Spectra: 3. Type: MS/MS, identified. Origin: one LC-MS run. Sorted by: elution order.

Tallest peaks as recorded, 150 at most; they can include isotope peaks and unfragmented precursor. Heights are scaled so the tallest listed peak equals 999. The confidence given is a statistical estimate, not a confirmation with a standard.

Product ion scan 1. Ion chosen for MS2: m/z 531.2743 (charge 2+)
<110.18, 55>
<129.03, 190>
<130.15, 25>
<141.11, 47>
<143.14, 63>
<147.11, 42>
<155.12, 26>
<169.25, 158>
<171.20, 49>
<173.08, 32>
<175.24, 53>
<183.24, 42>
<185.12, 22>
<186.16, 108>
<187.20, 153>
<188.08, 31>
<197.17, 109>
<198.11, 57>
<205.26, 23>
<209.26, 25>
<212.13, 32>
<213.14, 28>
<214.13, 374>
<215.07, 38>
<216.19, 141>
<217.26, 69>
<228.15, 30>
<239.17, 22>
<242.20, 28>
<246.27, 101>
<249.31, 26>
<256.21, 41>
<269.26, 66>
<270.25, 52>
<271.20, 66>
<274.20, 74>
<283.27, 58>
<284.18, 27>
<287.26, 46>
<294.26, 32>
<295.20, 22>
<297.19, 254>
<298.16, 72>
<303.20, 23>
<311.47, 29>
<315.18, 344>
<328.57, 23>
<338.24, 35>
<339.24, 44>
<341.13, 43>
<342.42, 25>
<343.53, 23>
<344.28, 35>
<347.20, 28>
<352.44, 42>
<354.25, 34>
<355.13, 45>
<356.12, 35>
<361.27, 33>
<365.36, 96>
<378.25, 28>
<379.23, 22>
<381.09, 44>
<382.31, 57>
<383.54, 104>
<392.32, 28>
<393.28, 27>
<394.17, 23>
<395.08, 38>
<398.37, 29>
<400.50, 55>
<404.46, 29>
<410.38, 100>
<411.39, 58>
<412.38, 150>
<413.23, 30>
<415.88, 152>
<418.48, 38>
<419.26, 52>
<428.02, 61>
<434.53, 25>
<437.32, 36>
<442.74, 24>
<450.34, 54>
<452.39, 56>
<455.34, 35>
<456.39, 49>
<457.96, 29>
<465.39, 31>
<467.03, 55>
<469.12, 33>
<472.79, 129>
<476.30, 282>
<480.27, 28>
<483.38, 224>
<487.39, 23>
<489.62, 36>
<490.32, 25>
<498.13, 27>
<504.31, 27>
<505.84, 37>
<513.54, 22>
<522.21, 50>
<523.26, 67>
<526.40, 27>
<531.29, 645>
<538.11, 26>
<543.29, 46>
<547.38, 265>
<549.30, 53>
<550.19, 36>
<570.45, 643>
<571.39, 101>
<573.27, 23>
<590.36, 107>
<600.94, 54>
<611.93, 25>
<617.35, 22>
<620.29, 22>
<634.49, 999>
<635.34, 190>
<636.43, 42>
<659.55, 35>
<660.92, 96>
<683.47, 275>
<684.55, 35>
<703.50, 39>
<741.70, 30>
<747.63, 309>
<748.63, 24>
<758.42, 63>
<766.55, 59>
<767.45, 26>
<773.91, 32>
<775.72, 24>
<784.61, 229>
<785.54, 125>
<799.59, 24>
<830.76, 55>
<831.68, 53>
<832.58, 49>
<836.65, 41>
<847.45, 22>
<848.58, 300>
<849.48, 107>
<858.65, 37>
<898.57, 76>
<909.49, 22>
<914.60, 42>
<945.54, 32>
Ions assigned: 175.24 [y1 +R], 419.26 [y3 +PM(ox)], 476.30 [y4 +G], 547.38 [y5 +A], 634.49 [y6 +S], 747.63 [y7 +I], 848.58 [y8 +T], 214.13 [b2 +VN], 315.18 [b3 +T], 197.17 [b2-NH3], 297.19 [b3-H2O], 410.38 [b4-H2O], 186.16 [a2], 287.26 [a3], 635.34 [y6+i], 748.63 [y7+i], 849.48 [y8+i]
Likeliest peptide: VNTISAGPM(ox)R 99%
Calculated mass: 1060.5335 Da
Order not fixed by the main ion series: V1-N2, P8-M9

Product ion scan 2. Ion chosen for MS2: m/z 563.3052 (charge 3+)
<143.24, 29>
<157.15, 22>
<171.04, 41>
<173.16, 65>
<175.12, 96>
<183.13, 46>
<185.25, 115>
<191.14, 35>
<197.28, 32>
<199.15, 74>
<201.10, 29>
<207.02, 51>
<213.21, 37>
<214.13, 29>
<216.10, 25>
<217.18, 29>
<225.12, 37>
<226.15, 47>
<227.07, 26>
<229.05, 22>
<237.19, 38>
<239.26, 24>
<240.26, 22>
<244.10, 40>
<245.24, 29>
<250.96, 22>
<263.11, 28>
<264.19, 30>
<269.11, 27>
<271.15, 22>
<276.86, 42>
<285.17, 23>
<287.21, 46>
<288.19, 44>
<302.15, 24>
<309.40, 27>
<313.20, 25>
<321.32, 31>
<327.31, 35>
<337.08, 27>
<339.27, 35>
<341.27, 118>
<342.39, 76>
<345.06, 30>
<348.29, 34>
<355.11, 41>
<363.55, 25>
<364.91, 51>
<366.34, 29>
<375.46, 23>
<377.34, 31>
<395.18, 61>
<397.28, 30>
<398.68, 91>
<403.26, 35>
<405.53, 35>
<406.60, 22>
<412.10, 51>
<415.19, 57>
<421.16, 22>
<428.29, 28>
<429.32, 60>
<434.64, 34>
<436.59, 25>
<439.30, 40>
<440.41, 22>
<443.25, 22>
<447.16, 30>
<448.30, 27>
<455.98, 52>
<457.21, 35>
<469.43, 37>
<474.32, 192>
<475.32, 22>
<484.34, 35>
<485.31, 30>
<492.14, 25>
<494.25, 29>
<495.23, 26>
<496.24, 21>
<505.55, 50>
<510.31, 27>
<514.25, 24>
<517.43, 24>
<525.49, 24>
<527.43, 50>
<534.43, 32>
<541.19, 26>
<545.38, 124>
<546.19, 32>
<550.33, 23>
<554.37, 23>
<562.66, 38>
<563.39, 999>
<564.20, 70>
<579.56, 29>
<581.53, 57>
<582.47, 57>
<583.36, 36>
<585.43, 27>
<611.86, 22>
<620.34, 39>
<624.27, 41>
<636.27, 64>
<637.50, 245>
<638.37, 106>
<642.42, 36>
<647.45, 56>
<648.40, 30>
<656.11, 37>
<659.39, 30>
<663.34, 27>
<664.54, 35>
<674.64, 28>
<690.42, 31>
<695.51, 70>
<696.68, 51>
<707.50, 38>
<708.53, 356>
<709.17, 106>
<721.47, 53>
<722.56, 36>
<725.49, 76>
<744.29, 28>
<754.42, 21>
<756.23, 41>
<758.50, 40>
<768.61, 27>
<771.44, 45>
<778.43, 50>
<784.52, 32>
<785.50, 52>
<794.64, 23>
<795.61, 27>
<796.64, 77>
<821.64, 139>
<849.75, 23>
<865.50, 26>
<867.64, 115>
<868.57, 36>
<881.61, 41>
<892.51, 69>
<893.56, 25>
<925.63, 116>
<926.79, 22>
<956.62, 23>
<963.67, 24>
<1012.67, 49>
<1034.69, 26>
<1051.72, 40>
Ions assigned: 474.32 [y4], 637.50 [y5 +Y], 708.53 [y6 +A], 821.64 [y7 +L], 447.16 [y8(2+) +A], 963.67 [y9 +A], 1034.69 [y10 +A], 213.21 [b2 +VI], 327.31 [b3 +N], 725.49 [b7], 796.64 [b8 +A], 867.64 [b9 +A], 434.64 [b9(2+)], 1051.72 [b11 +LA], 309.40 [b3-H2O], 707.50 [b7-H2O], 185.25 [a2], 475.32 [y4+i], 638.37 [y5+i], 868.57 [b9+i]
Likeliest peptide: VINEPTAAALAYGLER 99%
Calculated mass: 1686.8941 Da
Order not fixed by the main ion series: V1-I2, E4-T6, G13-R16

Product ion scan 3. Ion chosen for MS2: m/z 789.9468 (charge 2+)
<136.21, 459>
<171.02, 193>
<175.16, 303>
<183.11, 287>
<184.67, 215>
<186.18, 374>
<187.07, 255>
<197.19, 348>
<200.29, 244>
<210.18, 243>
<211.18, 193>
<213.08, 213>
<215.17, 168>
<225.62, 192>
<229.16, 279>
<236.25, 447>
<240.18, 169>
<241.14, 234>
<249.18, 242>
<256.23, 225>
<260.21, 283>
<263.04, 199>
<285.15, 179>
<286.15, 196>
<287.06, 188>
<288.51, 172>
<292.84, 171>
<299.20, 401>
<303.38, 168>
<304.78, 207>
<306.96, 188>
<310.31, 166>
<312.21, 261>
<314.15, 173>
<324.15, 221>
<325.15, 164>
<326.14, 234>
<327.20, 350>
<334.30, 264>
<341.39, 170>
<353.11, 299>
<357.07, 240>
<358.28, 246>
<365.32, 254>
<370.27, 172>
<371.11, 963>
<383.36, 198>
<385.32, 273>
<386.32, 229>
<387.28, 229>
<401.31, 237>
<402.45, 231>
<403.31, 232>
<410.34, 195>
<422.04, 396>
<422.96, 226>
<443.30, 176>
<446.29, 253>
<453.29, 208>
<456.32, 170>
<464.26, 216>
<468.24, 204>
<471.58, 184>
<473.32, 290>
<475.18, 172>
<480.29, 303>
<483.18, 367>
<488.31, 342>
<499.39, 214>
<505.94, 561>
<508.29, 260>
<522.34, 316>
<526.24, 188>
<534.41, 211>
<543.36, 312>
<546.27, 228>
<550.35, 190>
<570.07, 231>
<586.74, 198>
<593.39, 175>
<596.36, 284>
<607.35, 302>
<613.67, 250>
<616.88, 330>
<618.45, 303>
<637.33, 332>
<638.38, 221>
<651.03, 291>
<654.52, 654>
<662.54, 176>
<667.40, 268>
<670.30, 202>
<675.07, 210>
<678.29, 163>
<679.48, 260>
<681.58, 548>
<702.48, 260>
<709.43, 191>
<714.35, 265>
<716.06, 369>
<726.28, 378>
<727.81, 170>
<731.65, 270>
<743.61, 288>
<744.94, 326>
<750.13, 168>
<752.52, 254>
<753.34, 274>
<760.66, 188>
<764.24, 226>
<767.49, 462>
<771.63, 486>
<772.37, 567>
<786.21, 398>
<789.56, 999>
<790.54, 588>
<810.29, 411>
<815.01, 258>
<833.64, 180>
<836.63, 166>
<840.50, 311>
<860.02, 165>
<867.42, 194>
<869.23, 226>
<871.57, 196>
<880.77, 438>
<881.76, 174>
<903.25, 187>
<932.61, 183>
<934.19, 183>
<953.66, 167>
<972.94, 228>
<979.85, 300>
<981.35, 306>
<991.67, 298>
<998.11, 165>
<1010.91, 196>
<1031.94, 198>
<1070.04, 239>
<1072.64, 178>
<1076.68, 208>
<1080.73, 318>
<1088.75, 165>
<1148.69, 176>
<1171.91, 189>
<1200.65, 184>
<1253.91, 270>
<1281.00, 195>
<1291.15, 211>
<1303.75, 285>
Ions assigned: 175.16 [y1 +R], 385.32 [y3 +PL], 654.52 [y6 +PGD], 767.49 [y7 +L], 880.77 [y8 +L], 979.85 [y9 +V], 1080.73 [y10 +T], 1281.00 [y12 +AE], 186.18 [b2 +GQ], 299.20 [b3 +I], 370.27 [b4 +A], 499.39 [b5 +E], 881.76 [y8+i]
Likeliest peptide: GQIAETVLLPGDPLR 90%
Calculated mass: 1577.8777 Da
Order not fixed by the main ion series: G1-Q2, P10-D12, P13-L14

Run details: The digest was prepared with trypsin. Method used for fragmentation: HCD. Expect fragment mass errors of up to 0.5 m/z.